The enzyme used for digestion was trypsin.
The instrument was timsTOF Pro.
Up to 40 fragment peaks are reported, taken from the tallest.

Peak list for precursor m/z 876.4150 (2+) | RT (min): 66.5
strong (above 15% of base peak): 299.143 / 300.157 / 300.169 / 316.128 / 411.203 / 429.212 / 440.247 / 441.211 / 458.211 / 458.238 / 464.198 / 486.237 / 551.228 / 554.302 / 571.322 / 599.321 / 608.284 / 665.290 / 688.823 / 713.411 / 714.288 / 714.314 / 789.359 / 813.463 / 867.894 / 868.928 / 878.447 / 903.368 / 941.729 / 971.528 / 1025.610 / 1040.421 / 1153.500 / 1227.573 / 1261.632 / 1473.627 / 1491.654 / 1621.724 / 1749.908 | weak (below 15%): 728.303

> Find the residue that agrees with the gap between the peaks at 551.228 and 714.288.
That is a gap of 163.060, so it matches tyrosine (Y) (residue mass 163.063).

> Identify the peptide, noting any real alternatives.
GLEWIIYYYSDSDK
Est. probability: 0.99

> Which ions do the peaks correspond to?
300.157: b3+, 300.169: internal-WI, 316.128: internal-EW, 411.203: internal-LEW-H2O, 429.212: internal-LEW, 458.238: a4+, 464.198: y4+, 486.237: b4+, 551.228: y5+, 571.322: a5+, 599.321: b5+, 714.288: y6+, 867.894: parent-NH3++, 1040.421: y8+, 1153.500: y9+

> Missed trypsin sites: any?
Missed sites: 0.

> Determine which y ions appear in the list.
y4, y5, y6, y8 and y9.

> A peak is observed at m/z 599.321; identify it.
The ion b5+ gives the peak at m/z 599.321; it corresponds to the first 5 residues (GLEWI), charge 1+.